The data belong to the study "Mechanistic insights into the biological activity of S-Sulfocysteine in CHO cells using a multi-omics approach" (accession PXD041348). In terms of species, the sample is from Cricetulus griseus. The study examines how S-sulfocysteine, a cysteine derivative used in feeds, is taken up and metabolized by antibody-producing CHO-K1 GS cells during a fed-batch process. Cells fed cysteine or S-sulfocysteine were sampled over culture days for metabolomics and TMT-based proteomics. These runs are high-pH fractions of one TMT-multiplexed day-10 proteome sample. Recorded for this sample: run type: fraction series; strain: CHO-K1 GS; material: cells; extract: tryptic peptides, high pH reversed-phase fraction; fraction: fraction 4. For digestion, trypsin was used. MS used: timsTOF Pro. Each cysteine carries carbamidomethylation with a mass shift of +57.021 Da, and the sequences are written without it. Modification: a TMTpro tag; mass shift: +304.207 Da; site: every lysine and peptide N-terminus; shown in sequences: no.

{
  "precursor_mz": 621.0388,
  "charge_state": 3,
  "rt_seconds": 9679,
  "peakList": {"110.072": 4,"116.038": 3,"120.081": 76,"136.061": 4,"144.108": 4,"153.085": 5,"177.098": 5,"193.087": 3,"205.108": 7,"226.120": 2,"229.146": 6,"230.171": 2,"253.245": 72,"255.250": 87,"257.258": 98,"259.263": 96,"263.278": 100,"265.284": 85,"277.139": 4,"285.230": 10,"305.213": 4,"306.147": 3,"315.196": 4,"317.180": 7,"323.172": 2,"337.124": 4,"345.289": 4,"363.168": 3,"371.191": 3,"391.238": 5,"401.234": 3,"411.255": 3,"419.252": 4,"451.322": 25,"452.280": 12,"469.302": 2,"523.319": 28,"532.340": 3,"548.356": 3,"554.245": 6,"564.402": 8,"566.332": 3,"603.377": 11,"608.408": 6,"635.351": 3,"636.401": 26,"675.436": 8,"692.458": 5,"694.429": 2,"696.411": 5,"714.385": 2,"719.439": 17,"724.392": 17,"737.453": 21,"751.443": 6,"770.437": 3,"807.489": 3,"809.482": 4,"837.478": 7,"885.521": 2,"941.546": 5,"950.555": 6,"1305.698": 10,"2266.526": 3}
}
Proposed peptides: {"FALTFGLDQLK": "fair", "FALTFGLDQIK": "speculative"}
Assigned peaks (first sequence):
  120.08 immonium F
  305.21 tag ion
  306.15 int TFG
  451.32 y1
  452.28 b1
  523.32 b2
  564.40 y2
  608.41 a3
  636.40 b3
  675.44 y3-NH3
  692.46 y3
  696.41 y10-H2O²⁺
  719.44 b4-H2O
  737.45 b4
  807.49 y4
  941.55 b6